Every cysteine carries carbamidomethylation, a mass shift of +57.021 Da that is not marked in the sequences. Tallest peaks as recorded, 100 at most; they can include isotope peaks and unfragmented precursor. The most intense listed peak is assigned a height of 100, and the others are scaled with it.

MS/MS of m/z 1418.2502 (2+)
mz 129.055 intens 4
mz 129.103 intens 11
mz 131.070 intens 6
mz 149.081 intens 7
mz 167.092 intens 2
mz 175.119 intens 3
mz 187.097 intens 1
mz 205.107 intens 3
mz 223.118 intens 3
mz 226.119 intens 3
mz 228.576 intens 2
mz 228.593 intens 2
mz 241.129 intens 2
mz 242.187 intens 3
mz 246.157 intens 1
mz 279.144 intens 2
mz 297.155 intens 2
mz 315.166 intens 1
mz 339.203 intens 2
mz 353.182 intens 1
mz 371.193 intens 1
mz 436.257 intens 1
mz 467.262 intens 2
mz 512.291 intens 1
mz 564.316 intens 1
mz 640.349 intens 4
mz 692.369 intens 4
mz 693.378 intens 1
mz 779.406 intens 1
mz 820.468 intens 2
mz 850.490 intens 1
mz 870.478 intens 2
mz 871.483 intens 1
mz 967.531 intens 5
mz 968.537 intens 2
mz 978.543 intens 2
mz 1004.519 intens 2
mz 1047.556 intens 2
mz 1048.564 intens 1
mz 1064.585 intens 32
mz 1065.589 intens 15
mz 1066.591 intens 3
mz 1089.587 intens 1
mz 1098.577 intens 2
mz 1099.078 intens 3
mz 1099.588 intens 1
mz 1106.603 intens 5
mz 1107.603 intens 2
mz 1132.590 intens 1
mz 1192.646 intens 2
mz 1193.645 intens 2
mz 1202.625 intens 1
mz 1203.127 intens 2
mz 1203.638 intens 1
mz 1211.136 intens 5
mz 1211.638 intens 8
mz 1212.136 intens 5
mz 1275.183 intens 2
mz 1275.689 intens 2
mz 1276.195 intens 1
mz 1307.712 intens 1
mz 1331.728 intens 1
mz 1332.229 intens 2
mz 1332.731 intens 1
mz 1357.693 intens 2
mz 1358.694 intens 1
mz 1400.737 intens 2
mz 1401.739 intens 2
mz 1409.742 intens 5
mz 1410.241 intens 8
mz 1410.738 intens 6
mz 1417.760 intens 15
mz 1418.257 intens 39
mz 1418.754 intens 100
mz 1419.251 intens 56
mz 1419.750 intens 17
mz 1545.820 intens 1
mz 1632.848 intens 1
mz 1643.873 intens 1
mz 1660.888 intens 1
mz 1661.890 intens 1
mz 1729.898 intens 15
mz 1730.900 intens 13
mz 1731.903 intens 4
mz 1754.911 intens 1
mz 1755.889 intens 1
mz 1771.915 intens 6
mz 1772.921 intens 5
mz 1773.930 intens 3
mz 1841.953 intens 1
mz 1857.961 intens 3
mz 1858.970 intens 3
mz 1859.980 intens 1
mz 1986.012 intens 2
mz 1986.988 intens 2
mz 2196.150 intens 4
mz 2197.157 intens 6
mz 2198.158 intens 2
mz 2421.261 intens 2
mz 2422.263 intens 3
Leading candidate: [Acetyl]-MLKPQPLQQPSQPQQPPPTQQAVAR [99%]
PTMs: acetylation on the N-terminus; Chemical formula: C124H203N37O37S; Matched intensity: 84%; Bond coverage: 16 of 24; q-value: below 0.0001
Explained peaks: y1 = 175.119; y2 = 246.157; y8 = 870.478; y9 = 967.531; y10 = 1064.585; y11 = 1192.646; y14 = 1545.820; y15 = 1632.848; y16 = 1729.898; y17 = 1857.961; y18 = 1986.012; y20 = 2196.150; y20++ = 1098.577; y22 = 2421.261; y22++ = 1211.136; y23++ = 1275.183; y24++ = 1331.728; b4 = 512.291; b5 = 640.349; b7 = 850.490; b8 = 978.543; b9 = 1106.603; b14 = 1643.873; b15 = 1771.915; y10-NH3 = 1047.556; y22-NH3++ = 1202.625; b9-NH3 = 1089.587; b12-H2O = 1400.737; prec-NH3++ = 1409.742; prec++ = 1418.257; int(PQ) = 226.119; int(LK) = 242.187; int(QPL) = 339.203; int(PQPL) = 436.257; int(QPLQ) = 467.262; int(PQPLQ) = 564.316; int(PQPLQQ) = 692.369; int(PQPLQQ) isotope = 693.378; y8 isotope = 871.483; y9 isotope = 968.537; y10-NH3 isotope = 1048.564; y10 isotope = 1065.589; y10 2nd isotope = 1066.591; y20++ isotope = 1099.078; y20++ 2nd isotope = 1099.588; b9 isotope = 1107.603; y11 isotope = 1193.645; y22-NH3++ isotope = 1203.127; y22-NH3++ 2nd isotope = 1203.638; y22++ isotope = 1211.638; y22++ 2nd isotope = 1212.136; y23++ isotope = 1275.689; y23++ 2nd isotope = 1276.195; y24++ isotope = 1332.229; y24++ 2nd isotope = 1332.731; b12-H2O isotope = 1401.739; prec-NH3++ isotope = 1410.241; prec-NH3++ 2nd isotope = 1410.738; prec++ isotope = 1418.754; prec++ 2nd isotope = 1419.251; prec++ 3rd isotope = 1419.750; y16 isotope = 1730.900; y16 2nd isotope = 1731.903; b15 isotope = 1772.921; b15 2nd isotope = 1773.930; y17 isotope = 1858.970; y17 2nd isotope = 1859.980; y20 isotope = 2197.157; y20 2nd isotope = 2198.158; y22 isotope = 2422.263

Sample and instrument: Species sampled: Homo sapiens. Sample details: material: stress granule immunoprecipitate; genotype: FUS P525L; treatment: anti-GFP pull-down (GFP-G3BP1); stress: sodium arsenite 0.5 mM. Cleaved with trypsin. Spectra from Orbitrap Exploris 480, fragmentation method HCD.